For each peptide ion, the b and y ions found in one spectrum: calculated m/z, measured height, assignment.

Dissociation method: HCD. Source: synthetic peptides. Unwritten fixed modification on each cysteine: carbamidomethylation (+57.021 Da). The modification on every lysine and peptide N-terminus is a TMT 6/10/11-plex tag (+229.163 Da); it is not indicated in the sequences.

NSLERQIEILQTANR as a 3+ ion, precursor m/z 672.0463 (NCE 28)
175.119	999	y1
289.162	78	y2
344.213	203	b1
415.240	687	b5^2+
431.245	94	b2
461.247	250	y4
479.269	109	b6^2+
535.811	156	b7^2+
544.329	468	b3
589.305	375	y5
600.333	890	b8^2+
656.875	609	b9^2+
671.383	484	y11^2+
673.372	687	b4
702.389	406	y6
713.417	484	b10^2+
777.446	734	b11^2+
815.473	515	y7
827.970	375	b12^2+
835.963	172	y14^2+
863.488	140	b13^2+
920.510	500	b14^2+
944.516	624	y8
1057.600	328	y9
1185.659	453	y10

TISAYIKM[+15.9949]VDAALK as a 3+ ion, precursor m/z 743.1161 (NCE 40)
331.218	689	b1
376.276	999	y1
444.302	370	b2
489.360	430	y2
531.334	380	b3
560.397	300	y3
602.371	519	b4
618.392	500	b7^2+
631.434	959	y4
675.415	60	y8^2+
691.910	40	b8^2+
746.461	390	y5
765.434	659	b5
798.957	90	b10^2+
834.476	60	b11^2+
845.529	240	y6
869.994	50	b12^2+
878.518	420	b6
892.523	40	y12^2+
926.536	40	b13^2+
992.565	30	y7
1235.776	70	b7
1852.065	60	b13

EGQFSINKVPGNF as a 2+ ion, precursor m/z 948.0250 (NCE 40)
166.086	20	y1
280.129	110	y2
337.151	40	y3
359.213	639	b1
416.234	360	b2
434.203	310	y4
533.272	60	y5
544.293	859	b3
681.893	999	b8^2+
691.361	539	b4
731.427	210	b9^2+
778.393	719	b5
808.464	30	b11^2+
891.477	350	b6
1004.573	210	y7
1005.520	619	b7
1204.689	150	y9
1362.778	50	b8

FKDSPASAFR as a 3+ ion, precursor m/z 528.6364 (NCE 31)
175.119	230	y1
324.677	10	y6^2+
367.752	50	b2^2+
377.239	30	b1
425.265	999	b3^2+
468.781	180	b4^2+
480.257	20	y4
551.294	20	y5
552.826	80	b6^2+
596.342	160	b7^2+
604.335	60	y9^2+
631.861	310	b8^2+
648.346	100	y6
705.395	190	b9^2+
735.378	400	y7
850.405	30	y8

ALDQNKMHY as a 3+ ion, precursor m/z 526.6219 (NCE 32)
182.081	20	y1
301.207	30	b1
319.140	250	y2
404.223	10	y4^2+
414.291	50	b2
450.181	40	y3
461.244	20	y5^2+
525.274	60	y6^2+
529.318	320	b3
564.843	759	b6^2+
630.363	999	b7^2+
639.329	20	y8^2+
657.377	90	b4
698.892	40	b8^2+
771.420	30	b5
807.438	20	y4
921.481	10	y5

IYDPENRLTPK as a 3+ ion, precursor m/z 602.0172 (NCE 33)
343.254	20	b1
376.276	10	y1
473.328	40	y2
479.306	120	y6^2+
559.296	20	b7^2+
574.376	20	y3
592.353	999	y8^2+
621.345	440	b3
687.460	10	y4
731.399	20	y10^2+
847.440	30	b5

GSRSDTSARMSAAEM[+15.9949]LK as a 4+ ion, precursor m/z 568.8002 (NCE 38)
265.666	111	b3^2+
366.696	999	b5^2+
376.276	611	y1
383.205	111	b9^3+
489.360	444	y2
503.254	55	b13^3+
546.269	333	b14^3+
595.280	111	b15^3+
636.395	55	y3
732.384	111	b5
754.378	55	b13^2+
770.905	166	y12^2+
818.899	166	b14^2+

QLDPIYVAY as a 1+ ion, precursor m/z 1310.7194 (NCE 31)
358.229	160	b1
471.313	110	b2
586.340	999	b3
683.393	90	b4
725.387	10	y6
796.477	240	b5
959.540	310	b6
1058.608	170	b7
1129.646	80	b8